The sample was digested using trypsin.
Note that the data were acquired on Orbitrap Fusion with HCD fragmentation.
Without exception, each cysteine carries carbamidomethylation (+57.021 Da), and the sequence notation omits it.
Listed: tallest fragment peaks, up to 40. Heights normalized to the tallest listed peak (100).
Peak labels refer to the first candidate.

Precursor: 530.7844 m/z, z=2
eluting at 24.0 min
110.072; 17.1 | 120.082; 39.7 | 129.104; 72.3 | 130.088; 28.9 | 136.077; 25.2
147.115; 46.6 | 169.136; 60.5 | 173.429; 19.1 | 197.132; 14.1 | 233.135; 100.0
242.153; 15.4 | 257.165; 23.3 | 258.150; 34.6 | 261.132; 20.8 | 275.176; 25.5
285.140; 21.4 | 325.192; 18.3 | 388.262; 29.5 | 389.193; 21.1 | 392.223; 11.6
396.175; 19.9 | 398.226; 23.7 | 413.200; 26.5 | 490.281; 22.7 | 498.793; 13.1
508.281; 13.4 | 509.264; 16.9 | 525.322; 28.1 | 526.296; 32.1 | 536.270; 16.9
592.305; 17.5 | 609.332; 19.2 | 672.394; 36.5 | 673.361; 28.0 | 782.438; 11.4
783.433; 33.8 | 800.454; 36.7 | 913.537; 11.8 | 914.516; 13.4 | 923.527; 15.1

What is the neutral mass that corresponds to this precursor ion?
The value is 1059.554 Da, the product of (m/z − 1.00728) and 2.

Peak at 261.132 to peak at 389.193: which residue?
Delta = 128.061; match: glutamine (Q) (residue mass 128.059).

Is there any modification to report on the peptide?
Yes: oxidation on M1.

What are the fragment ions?
- imm. H, 110.072
- imm. F, 120.082
- y1-H2O, 129.104
- y1-NH3, 130.088
- y1, 147.115
- b2-CH4SO, 197.132
- a2, 233.135
- int. LQ, 242.153
- y2-H2O, 257.165
- y2-NH3, 258.150
- b2, 261.132
- y2, 275.176
- int. FH, 285.140
- b3-CH4SO, 325.192
- y3, 388.262
- b3, 389.193
- y6-NH3^2+, 392.223
- int. FHI, 398.226
- int. QFH, 413.200
- precursor-CH4SO^2+, 498.793
- y4, 525.322
- y5, 672.394
- y6-NH3, 783.433
- y6, 800.454
- y7, 913.537

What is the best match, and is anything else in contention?
M[Oxidation]LQFHIQK [high, 99%]